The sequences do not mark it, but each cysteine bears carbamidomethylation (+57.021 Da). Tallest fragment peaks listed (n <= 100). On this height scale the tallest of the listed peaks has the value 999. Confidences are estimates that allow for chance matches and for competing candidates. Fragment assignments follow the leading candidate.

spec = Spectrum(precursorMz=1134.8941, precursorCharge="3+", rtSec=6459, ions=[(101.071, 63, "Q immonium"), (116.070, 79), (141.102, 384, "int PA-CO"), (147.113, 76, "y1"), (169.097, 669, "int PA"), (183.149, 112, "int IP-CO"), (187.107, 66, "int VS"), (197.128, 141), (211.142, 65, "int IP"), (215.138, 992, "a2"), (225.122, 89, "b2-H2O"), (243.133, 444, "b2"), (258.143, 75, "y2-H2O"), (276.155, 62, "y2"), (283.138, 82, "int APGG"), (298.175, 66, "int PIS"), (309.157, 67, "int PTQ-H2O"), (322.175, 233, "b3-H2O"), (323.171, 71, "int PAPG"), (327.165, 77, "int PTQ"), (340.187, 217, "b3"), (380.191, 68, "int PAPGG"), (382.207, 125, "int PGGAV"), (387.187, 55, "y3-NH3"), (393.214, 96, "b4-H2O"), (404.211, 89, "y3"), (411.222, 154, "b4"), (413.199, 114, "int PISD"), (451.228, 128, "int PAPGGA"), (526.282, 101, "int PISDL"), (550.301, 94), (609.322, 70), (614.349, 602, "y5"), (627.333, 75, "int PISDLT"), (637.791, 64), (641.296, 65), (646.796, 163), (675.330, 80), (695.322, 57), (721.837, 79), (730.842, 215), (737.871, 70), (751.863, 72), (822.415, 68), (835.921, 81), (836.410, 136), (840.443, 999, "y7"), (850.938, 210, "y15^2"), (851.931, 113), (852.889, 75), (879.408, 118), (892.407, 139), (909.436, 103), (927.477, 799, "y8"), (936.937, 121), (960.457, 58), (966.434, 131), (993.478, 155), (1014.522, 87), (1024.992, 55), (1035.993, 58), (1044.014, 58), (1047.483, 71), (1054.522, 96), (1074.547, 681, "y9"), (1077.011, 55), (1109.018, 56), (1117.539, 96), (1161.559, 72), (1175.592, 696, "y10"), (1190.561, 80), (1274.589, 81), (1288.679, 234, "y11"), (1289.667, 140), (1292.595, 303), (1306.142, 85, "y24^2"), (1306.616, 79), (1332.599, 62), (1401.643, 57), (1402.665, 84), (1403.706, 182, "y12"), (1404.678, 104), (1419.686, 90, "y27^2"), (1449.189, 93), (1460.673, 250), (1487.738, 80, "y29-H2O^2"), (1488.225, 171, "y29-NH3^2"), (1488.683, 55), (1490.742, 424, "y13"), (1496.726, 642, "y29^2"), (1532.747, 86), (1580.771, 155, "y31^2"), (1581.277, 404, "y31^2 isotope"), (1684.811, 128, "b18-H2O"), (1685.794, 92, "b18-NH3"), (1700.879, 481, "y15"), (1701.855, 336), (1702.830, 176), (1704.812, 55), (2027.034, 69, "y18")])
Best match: EIPAPGGAVSGDHTSPTQPISDLTFSPEPLQEK (99%)
PTMs: none | Mass error: -0.7 ppm | Explained intensity: 70% | Order taken from the database: E1-I2, P5-G6, G7-V9, S10-S15, P16-Q18, P19-I20, P27-E28, P29-L30

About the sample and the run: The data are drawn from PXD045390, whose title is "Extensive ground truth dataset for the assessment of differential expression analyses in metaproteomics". Digestion protease: trypsin. Spectra from Orbitrap Exploris 480, fragmentation method HCD.